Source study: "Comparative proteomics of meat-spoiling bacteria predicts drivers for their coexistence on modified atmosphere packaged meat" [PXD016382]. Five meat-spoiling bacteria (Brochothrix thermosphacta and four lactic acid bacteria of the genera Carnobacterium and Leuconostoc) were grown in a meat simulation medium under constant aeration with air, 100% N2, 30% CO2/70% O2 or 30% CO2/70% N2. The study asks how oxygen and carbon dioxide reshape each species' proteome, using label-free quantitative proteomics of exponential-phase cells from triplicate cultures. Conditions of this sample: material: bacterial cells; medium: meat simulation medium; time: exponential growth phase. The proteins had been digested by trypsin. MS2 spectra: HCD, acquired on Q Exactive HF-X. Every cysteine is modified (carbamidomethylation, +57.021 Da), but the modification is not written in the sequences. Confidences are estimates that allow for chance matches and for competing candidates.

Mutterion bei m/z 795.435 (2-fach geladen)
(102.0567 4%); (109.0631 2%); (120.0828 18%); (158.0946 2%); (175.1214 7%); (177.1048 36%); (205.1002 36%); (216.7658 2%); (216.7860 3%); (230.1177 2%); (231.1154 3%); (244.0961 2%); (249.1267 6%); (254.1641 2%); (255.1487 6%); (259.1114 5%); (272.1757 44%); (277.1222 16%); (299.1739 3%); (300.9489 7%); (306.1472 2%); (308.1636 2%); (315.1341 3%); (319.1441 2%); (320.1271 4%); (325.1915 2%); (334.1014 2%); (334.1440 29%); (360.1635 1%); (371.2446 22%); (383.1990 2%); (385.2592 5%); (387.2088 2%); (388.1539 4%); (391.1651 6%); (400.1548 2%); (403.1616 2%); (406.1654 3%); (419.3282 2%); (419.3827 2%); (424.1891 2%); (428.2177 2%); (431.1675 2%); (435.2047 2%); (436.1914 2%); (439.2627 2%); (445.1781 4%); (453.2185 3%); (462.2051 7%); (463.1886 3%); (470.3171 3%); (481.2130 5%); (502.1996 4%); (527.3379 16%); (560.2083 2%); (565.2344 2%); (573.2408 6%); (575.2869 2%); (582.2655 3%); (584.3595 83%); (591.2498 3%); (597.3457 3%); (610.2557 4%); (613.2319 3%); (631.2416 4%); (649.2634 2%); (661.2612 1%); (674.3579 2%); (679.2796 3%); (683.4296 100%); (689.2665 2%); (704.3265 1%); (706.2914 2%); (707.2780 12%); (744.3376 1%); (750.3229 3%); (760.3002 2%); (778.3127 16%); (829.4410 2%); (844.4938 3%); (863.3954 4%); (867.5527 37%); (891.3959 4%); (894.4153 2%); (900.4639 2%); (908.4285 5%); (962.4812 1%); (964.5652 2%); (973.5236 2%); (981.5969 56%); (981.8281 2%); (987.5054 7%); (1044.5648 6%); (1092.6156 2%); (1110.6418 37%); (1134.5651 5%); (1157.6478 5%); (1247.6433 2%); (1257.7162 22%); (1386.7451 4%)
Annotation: 175.1214 -> y1 +R, 385.2592 -> y3 +PI, 597.3457 -> y5 +PD, 829.4410 -> y7 +TM, 900.4639 -> y8 +A, 987.5054 -> y9 +S, 1134.5651 -> y10 +F, 1247.6433 -> y11 +L, 230.1177 -> b2 +QT, 158.0946 -> y1-NH3, 325.1915 -> b3-H2O, 439.2627 -> b4-NH3, 120.0828 -> imm. F
Proposed peptides: {"QTLLFSATMPDPIR": "50%", "QTLLFSATMPDIPR": "40%"}
Two adjacent residues could be the other way round.
Observed mass: 1588.855 Da
Likely interfering peptide: GFEFENAIVGGVVPR [z=2] - 205.1002 -> b2, 272.1757 -> y2, 334.1440 -> b3, 371.2446 -> y3, 470.3171 -> y4, 481.2130 -> b4, 527.3379 -> y5, 584.3595 -> y6, 610.2557 -> b5, 683.4296 -> y7, 867.5527 -> y9, 908.4285 -> b8, 981.5969 -> y10, 1110.6418 -> y11, 1257.7162 -> y12, 1386.7451 -> y13